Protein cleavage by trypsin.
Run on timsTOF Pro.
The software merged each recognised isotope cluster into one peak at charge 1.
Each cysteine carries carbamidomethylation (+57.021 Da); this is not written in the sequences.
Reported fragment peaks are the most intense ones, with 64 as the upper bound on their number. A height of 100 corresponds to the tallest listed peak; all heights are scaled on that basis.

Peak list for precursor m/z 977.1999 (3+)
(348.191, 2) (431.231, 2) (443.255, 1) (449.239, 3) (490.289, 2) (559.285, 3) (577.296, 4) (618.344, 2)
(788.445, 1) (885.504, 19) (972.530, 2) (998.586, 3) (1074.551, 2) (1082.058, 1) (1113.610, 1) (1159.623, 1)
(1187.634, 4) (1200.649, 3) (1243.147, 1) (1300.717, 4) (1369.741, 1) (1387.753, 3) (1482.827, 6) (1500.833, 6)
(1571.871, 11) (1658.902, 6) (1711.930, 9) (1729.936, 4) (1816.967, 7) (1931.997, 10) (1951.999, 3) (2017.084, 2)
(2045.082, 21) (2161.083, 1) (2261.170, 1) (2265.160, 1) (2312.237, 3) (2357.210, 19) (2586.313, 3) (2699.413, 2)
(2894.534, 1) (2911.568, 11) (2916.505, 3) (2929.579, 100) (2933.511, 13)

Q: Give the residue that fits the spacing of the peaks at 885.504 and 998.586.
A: The two peaks differ by 113.082; this matches leucine or isoleucine (L/I), residue mass 113.084.

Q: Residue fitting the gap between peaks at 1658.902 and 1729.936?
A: Gap of 71.034 observed, consistent with residue mass 71.037 for alanine (A).

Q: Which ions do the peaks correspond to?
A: 443.255 y8 2+ | 490.289 y4 | 618.344 y5 | 788.445 y7 | 885.504 y8 | 998.586 y9 | 1074.551 b9 | 1113.610 y10 | 1187.634 b10 | 1200.649 y11 | 1300.717 b11 | 1369.741 b12-H2O | 1387.753 b12 | 1482.827 b13-H2O | 1500.833 b13 | 1571.871 b14 | 1658.902 b15 | 1711.930 b16-H2O | 1729.936 b16 | 1816.967 b17 | 1931.997 b18 | 2017.084 a19 | 2045.082 b19 | 2312.237 b22 | 2929.579 precursor

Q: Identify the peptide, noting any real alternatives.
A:
#1 THICQALLHLLSLASASDLPGIQETLK | secure, 99%